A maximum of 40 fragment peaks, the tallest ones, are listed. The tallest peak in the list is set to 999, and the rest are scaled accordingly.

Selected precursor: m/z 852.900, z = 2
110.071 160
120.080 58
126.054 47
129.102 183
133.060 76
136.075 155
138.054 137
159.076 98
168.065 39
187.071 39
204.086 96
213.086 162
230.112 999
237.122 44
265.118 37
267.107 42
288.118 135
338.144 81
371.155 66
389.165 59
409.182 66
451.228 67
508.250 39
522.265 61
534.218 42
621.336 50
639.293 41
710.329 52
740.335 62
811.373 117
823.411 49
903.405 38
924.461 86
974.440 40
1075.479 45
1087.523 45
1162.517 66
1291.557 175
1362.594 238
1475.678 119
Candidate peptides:
  TGETYTCVVAHEALPN: 0.99
Formula: C73H113N19O26S
Matched intensity: 69%
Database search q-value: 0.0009
Source protein: Immunoglobulin heavy constant mu (IGHM, P01871)
Position in protein: 407-422
Neutral mass: 1703.785 Da
Peak annotations:
110.071 160 [imm(H)]
120.080 58 [?]
126.054 47 [?]
129.102 183 [?]
133.060 76 [y1]
136.075 155 [imm(Y)]
138.054 137 [?]
159.076 98 [b2]
168.065 39 [?]
187.071 39 [int. GE]
204.086 96 [?]
213.086 162 [y2-NH3]
230.112 999 [y2]
237.122 44 [int. TY-CO]
265.118 37 [int. TY]
267.107 42 [int. HE]
288.118 135 [b3]
338.144 81 [int. AHE]
371.155 66 [b4-H2O]
389.165 59 [b4]
409.182 66 [int. AHEA]
451.228 67 [int. HEAL]
508.250 39 [?]
522.265 61 [?]
534.218 42 [b5-H2O]
621.336 50 [?]
639.293 41 [?]
710.329 52 [?]
740.335 62 [?]
811.373 117 [?]
823.411 49 [?]
903.405 38 [?]
924.461 86 [?]
974.440 40 [?]
1075.479 45 [?]
1087.523 45 [?]
1162.517 66 [b11]
1291.557 175 [b12]
1362.594 238 [b13]
1475.678 119 [b14]

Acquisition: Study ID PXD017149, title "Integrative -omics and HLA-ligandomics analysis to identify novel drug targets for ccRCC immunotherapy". Origin (species): Homo sapiens. HLA class I (W6/32) and class II (Tü39, L243) peptide complexes immunoaffinity purified from tissue; peptides analysed by reversed-phase nanoLC-MS/MS on LTQ Orbitrap, five technical replicates per sample; Proteome Discoverer search, unspecific cleavage, 5% FDR. Conditions of this sample: material: tumor tissue; clinical group: clear cell renal cell carcinoma; extract: HLA class II peptides (Tü39 and L243 immunoprecipitation). No digest: the peptides were measured without adding a protease. MS instrument: LTQ Orbitrap | fragmentation: HCD.